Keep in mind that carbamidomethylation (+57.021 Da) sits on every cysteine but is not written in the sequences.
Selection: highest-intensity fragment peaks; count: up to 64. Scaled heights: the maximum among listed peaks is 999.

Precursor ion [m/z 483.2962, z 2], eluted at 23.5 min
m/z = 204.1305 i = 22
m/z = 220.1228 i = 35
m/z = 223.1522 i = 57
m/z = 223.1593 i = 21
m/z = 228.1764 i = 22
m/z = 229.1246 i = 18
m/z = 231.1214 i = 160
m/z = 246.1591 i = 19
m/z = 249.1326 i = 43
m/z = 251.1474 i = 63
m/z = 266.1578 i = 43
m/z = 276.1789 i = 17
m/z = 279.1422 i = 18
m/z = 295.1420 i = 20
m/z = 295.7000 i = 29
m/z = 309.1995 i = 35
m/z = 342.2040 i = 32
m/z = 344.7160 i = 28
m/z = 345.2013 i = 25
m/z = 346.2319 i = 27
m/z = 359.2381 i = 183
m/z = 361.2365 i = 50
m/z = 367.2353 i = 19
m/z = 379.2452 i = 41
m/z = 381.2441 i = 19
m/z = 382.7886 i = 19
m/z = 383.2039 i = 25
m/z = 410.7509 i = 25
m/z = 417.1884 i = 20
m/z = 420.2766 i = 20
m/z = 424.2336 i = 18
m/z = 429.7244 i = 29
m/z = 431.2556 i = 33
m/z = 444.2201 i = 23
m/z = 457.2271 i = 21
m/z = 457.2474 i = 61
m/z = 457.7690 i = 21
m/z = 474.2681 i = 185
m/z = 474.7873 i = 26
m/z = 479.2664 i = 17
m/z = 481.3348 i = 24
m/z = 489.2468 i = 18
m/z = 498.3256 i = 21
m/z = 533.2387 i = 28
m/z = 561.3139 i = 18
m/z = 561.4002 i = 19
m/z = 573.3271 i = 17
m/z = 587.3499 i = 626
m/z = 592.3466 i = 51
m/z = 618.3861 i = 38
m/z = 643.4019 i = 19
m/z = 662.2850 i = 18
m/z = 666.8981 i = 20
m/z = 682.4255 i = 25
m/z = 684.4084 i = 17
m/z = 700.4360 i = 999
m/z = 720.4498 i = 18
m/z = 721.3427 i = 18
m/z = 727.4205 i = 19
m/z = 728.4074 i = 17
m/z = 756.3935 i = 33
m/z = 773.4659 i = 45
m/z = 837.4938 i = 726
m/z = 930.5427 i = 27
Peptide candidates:
- KHLLDLAR	0.99
Molecular formula: C43H76N14O11
Calculated monoisotopic mass: 964.5818 Da
Matched intensity: 71%
Bond coverage: 6 of 7
Source protein: HipB-family transcriptional regulator (CCNA_02755, A0A0H3CBD7)
Location: 119-126
Protein's organism: Caulobacter vibrioides
Precursor neutral mass: 964.578 Da
Order taken from the database: A7-R8
Ions assigned: y6 = 700.44, y7 = 837.49, y5 = 587.35, y4 = 474.27, y3 = 359.24, y4-17 = 457.25, b3-18 = 361.24, b7-18 = 773.47, b2-17 = 249.13, b2 = 266.16, b3 = 379.25, y6-17^2 = 342.20, precursor-17^2 = 474.79, y6-18 = 682.43, y2 = 246.16, y4-17^2 = 229.12, b6 = 720.45

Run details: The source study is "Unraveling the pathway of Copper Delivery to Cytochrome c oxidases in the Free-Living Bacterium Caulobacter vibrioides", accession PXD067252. Taxon: Caulobacter vibrioides NA1000. Sample details: strain: NA1000; material: whole cells. Protein cleavage by trypsin. The peptides were measured on timsTOF Pro.